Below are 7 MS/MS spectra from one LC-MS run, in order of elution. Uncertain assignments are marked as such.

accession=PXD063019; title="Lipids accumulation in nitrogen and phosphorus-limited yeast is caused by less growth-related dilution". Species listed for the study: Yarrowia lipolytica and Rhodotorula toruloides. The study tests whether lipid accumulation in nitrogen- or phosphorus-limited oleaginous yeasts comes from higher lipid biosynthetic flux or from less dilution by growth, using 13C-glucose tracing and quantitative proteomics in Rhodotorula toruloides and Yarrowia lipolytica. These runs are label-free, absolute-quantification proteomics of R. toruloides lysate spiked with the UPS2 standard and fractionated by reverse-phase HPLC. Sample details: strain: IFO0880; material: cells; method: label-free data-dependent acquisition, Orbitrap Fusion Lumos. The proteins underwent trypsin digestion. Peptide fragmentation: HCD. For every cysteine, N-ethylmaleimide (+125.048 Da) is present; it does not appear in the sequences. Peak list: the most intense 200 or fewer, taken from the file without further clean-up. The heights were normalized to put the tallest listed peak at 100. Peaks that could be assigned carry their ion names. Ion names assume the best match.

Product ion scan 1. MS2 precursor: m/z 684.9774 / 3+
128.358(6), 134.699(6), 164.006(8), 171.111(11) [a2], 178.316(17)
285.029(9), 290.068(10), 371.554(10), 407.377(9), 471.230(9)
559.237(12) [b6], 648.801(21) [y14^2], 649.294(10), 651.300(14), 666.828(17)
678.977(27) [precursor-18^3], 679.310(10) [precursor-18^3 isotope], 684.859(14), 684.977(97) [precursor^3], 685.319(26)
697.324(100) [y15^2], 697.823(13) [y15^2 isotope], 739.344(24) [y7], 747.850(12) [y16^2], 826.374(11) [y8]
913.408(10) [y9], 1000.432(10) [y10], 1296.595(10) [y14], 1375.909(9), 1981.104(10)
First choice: TPSSGETPPGAASSSPHEGGSR
Probability: 0.90
Monoisotopic mass: 2051.9144 Da; Matched intensity: 67%; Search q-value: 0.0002

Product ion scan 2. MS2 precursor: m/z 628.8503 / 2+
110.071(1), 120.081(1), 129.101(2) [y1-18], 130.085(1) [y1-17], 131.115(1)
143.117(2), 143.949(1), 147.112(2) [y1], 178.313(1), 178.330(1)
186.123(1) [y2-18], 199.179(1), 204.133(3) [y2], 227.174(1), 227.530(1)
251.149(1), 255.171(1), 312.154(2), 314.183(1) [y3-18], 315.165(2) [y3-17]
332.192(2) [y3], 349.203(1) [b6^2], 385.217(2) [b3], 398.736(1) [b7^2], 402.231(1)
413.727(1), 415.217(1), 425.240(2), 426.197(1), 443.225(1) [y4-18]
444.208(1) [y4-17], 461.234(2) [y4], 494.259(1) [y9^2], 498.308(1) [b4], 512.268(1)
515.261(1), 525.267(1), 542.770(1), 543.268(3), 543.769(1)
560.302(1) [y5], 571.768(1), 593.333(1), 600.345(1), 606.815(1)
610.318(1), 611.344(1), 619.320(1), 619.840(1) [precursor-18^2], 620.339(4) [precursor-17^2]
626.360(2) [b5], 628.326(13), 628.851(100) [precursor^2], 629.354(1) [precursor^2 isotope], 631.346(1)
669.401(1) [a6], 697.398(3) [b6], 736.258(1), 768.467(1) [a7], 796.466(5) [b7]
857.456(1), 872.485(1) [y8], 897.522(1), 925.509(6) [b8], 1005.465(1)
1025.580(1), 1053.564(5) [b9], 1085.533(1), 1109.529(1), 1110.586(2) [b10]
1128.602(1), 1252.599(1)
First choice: RIDIQAVEQGK
Probability: 0.99
Monoisotopic mass: 1255.6884 Da; Matched intensity: 78%; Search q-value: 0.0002

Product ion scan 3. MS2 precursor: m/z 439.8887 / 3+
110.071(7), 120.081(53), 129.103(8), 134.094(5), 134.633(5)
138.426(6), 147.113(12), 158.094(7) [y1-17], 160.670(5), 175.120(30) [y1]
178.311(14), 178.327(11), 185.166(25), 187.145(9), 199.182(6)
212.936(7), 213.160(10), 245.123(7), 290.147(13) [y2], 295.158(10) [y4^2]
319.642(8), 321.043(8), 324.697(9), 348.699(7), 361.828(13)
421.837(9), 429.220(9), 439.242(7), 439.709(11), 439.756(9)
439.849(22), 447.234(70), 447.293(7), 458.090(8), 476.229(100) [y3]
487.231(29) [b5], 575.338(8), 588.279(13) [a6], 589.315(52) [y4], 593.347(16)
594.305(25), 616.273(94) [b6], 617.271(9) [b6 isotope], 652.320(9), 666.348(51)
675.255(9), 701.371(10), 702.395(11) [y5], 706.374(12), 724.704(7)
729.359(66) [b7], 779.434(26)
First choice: RGASDELIWDR
Probability: 0.99
Monoisotopic mass: 1316.6473 Da; Matched intensity: 44%; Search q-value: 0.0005

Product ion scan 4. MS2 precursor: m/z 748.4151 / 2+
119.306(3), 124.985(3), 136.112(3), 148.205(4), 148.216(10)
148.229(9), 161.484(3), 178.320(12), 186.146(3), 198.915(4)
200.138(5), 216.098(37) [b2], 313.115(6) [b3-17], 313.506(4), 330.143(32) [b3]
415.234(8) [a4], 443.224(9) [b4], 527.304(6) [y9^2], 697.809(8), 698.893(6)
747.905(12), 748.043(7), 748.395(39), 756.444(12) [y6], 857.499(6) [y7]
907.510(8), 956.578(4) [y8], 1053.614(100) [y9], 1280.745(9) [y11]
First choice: SQNLPVTPHYLVK
Probability: 0.90
Monoisotopic mass: 1494.8195 Da; Matched intensity: 62%; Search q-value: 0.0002

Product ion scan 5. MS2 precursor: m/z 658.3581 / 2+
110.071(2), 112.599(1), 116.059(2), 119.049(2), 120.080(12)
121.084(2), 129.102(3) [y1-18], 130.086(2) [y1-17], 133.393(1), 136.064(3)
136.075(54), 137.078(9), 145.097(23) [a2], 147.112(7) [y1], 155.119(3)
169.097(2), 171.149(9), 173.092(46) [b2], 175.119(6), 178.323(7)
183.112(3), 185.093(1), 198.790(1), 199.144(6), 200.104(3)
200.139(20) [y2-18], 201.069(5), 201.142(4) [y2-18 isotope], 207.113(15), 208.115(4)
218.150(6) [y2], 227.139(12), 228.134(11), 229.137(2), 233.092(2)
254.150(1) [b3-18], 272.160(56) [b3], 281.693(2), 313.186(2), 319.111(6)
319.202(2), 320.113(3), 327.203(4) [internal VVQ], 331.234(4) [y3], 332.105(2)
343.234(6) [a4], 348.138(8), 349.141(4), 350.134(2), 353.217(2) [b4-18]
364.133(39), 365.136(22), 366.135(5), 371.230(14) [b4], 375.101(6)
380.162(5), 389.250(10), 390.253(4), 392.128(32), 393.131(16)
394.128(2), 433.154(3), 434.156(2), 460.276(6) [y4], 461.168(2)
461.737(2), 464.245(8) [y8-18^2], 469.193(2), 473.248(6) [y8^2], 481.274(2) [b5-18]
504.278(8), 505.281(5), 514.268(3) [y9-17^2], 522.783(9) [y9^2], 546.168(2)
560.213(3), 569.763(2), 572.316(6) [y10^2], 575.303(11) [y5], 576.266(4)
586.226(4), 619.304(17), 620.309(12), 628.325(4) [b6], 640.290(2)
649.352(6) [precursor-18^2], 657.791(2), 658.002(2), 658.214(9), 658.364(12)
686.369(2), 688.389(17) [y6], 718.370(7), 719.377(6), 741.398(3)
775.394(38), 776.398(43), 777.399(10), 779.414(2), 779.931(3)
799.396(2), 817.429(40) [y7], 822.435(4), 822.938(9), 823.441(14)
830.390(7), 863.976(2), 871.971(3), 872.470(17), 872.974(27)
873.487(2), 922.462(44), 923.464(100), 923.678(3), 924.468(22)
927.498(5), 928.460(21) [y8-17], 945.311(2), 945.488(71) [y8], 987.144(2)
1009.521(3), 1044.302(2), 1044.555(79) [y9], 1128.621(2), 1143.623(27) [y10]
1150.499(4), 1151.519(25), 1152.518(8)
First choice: TAVVQELDELAK
Probability: 0.99
Monoisotopic mass: 1314.7031 Da; Matched intensity: 37%; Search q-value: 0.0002

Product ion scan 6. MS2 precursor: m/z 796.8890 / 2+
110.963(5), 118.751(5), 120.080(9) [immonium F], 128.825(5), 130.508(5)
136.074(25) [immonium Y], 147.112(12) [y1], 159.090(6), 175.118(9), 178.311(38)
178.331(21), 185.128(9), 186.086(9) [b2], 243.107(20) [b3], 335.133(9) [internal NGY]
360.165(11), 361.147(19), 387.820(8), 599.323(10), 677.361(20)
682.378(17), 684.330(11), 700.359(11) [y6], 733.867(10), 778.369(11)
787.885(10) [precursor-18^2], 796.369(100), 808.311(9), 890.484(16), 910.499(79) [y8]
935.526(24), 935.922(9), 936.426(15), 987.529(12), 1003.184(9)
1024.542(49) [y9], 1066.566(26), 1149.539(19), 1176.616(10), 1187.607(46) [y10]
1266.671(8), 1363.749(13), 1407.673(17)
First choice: ANGYYNPLTYFAAK
Probability: 0.99
Monoisotopic mass: 1591.7671 Da; Matched intensity: 35%; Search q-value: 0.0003

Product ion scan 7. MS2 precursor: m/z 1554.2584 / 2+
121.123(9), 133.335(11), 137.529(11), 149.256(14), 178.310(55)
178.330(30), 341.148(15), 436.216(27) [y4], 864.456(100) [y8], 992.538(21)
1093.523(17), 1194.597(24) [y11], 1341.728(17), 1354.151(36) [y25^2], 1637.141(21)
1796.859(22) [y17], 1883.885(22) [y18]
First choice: VVDSPENLQLESPTEGAFTTQPLFASSSR
Probability: 0.60
Also possible: anything else, 0.40